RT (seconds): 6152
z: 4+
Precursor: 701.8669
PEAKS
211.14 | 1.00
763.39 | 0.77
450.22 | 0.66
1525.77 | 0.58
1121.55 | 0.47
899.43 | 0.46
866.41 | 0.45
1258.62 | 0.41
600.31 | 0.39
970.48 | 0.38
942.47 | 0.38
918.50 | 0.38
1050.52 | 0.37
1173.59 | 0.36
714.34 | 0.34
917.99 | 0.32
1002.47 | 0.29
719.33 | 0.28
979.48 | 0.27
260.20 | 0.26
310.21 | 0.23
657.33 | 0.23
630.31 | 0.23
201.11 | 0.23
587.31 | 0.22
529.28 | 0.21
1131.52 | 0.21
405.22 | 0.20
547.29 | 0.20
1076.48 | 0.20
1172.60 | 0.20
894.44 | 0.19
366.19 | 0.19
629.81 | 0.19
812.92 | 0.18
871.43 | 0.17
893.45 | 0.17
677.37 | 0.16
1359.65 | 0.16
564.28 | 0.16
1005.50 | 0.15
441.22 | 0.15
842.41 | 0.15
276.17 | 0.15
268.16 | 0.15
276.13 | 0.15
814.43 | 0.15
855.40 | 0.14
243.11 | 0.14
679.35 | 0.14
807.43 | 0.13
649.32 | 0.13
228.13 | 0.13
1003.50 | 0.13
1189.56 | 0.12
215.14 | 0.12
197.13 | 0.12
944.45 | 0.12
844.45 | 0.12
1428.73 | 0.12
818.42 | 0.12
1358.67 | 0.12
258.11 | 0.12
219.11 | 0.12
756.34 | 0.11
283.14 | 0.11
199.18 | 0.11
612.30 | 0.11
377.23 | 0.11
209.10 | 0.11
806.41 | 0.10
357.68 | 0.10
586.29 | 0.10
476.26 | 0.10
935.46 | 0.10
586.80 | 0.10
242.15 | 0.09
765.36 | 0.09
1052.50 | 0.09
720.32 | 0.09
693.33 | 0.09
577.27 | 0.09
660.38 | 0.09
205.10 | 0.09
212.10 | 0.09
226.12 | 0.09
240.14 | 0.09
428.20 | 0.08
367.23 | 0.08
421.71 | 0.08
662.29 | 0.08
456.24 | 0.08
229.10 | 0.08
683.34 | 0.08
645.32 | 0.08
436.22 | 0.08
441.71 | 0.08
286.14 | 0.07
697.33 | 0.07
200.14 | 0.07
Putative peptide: SRDVAAGGQGAPLVPAVHAALFGAADETR 0.99
Mods: none
Chemical formula: C121H194N38O39
Precursor error: +0.7 ppm
Backbone bonds with an ion: 18 of 28
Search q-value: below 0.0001
Species: Cupriavidus metallidurans
Precursor neutral mass: 2803.438 Da
Order taken from the database: S1-A5, P12-L13, G23-E27, T28-R29
Marked peaks: 197.13 [internal VP] | 205.10 [internal FG] | 209.10 [internal HA] | 211.14 [internal PL] | 226.12 [internal GAP] | 242.15 [internal VAA] | 243.11 [internal GGQ] | 258.11 [internal AAD] | 268.16 [internal VPA] | 276.17 [y2] | 286.14 [internal DVA] | 310.21 [internal PLV] | 357.68 [b8(2+)] | 367.23 [internal VPAV] | 421.71 [b9(2+)] | 441.22 [b4-NH3] | 441.71 [b10-NH3(2+)] | 450.22 [b10(2+)] | 476.26 [internal PAVHA] | 529.28 [b5] | 547.29 [internal PAVHAA] | 600.31 [b6] | 629.81 [y12(2+)] | 630.31 [y12(2+) iso1] | 657.33 [b7] | 679.35 [y13(2+)] | 697.33 [b8-NH3] | 714.34 [b8] | 719.33 [y7] | 763.39 [y15(2+)] | 812.92 [y16(2+)] | 842.41 [b9] | 866.41 [y8] | 871.43 [a10] | 899.43 [b10] | 917.99 [y18(2+)] | 942.47 [a11] | 970.48 [b11] | 979.48 [y9] | 1050.52 [y10] | 1121.55 [y11] | 1258.62 [y12] | 1428.73 [y14] | 1525.77 [y15]
Looks chimeric with: AFGEATGLDLEFVQDNHSR, 3+, precursor 702.67. Ions: 219.11 [b2] | 276.13 [b3] | 756.34 [y6] | 855.40 [y7] | 1002.47 [y8] | 1131.52 [y9]

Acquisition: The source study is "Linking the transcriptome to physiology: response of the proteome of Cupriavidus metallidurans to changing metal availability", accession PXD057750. Species of origin: Cupriavidus metallidurans CH34. Experimental condition: medium: Tris-buffered mineral salt medium with sodium gluconate. Digestion protease: trypsin. MS2 spectra: HCD, acquired on Orbitrap Exploris 480.